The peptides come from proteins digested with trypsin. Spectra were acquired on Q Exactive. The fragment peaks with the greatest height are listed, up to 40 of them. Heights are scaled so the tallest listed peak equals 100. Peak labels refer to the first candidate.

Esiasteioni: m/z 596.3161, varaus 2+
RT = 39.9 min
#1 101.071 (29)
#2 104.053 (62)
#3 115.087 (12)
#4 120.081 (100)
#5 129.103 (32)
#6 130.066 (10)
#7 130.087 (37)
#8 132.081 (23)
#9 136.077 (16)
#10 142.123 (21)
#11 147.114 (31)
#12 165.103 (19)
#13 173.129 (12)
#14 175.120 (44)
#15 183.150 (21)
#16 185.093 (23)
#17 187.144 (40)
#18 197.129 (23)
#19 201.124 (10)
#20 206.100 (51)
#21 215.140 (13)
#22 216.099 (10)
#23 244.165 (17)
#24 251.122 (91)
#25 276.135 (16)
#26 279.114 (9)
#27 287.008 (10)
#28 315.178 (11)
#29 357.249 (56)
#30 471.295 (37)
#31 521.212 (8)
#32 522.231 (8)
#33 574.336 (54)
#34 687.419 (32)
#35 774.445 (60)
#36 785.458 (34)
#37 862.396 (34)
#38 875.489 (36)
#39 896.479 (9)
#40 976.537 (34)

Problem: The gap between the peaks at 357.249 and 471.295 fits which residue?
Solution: Delta = 114.046; match: asparagine (N) (residue mass 114.043).

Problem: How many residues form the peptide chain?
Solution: Peptide length = 10 residues.

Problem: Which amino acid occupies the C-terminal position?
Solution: Residue: lysine (K).

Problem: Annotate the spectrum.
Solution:
147.114 → y_1
357.249 → y_3
471.295 → y_4
785.458 → y_7
279.114 → b_2
521.212 → b_4
129.103 → y_1-H2O
130.087 → y_1-NH3
896.479 → y_8-NH3
251.122 → a_2
101.071 → Q immonium
104.053 → M immonium
120.081 → F immonium

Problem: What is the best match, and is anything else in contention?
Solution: MFQNTVNPIK (high, 99%)
Probable second peptide in the scan: LTTTSLSAQLR [z=2] - y_1 175.120, b_2 215.140, y_5 574.336, y_6 687.419, y_7 774.445, y_9 976.537